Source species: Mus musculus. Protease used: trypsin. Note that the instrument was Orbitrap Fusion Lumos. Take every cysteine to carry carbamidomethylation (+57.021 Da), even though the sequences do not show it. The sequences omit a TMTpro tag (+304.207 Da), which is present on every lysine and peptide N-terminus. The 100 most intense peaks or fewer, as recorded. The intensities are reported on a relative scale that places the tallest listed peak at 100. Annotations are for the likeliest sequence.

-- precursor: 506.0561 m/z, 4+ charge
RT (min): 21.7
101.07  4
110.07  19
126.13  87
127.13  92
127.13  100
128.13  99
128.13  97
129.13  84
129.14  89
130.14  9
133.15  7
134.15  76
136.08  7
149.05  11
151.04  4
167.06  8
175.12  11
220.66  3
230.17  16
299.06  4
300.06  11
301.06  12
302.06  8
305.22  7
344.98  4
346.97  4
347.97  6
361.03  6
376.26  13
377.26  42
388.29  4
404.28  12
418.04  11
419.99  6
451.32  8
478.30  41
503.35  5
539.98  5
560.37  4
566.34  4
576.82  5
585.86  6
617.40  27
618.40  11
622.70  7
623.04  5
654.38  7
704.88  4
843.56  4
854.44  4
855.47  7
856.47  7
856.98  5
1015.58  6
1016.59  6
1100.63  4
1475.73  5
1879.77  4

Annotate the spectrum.
451.32 is y_1 +K, 566.34 is y_2 +D, 585.86 is y_5++ +GDK, 654.38 is y_6++ +H, 539.98 is y_10+++, 404.28 is b_1 +V, 503.35 is b_2 +V, 560.37 is b_3 +G, 617.40 is b_4 +G, 110.07 is imm(H), 305.22 is intact tag, 126.13 is reporter ion, 127.13 is reporter ion, 127.13 is reporter ion, 128.13 is reporter ion, 128.13 is reporter ion, 129.13 is reporter ion, 129.14 is reporter ion, 130.14 is reporter ion, 133.15 is reporter ion, 134.15 is reporter ion, 618.40 is b_4 M+1

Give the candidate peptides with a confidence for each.
  VVGGPHGDKDK (confidence 99%)